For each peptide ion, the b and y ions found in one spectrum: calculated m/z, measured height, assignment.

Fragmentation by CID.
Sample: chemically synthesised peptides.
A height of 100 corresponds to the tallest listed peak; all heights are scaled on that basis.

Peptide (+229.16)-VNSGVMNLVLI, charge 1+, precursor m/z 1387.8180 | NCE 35
443.282;1 b2
530.314;2 b3
587.335;4 b4
686.403;10 b5
817.444;10 b6
931.487;22 b7
1044.571;50 b8
1143.639;100 b9
1256.723;77 b10

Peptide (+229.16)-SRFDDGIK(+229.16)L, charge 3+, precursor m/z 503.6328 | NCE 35
237.155;4 b2^2+
368.203;57 b4^2+
425.716;100 b5^2+
445.263;4 y6^2+
454.227;7 b6^2+
489.360;18 y2
510.769;3 b7^2+
602.444;3 y3
620.372;2 b3
659.465;40 y4
735.399;1 b4
774.492;13 y5
850.426;2 b5

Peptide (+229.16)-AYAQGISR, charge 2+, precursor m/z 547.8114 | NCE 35
175.119;27 y1
262.151;9 y2
301.207;34 b1
375.235;6 y3
397.711;4 y7^2+
432.257;23 y4
464.271;38 b2
535.308;44 b3
560.315;13 y5
631.352;38 y6
663.366;61 b4
720.388;94 b5
794.416;81 y7
833.472;100 b6
920.504;66 b7

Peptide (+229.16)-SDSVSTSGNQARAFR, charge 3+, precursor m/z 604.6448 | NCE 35
175.119;6 y1
310.685;3 y5^2+
317.202;3 b1
322.187;3 y2
374.714;2 y6^2+
393.224;16 y3
431.736;5 y7^2+
432.229;40 b2
460.246;5 y8^2+
503.762;8 y9^2+
519.261;24 b3
549.326;8 y4
554.286;13 y10^2+
597.802;21 y11^2+
618.330;27 b4
620.363;3 y5
647.337;8 y12^2+
690.853;100 y13^2+
705.362;23 b5
710.355;19 b12^2+
745.873;26 b13^2+
748.421;15 y6
806.409;21 b6
819.408;81 b14^2+
893.441;5 b7
950.463;3 b8
1064.506;3 b9

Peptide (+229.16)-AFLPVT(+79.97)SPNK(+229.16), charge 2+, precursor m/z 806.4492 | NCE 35
448.276;2 b2
561.360;6 b3
587.371;2 y3
674.403;8 y4
757.481;100 b5
954.486;2 y6
1051.539;2 y7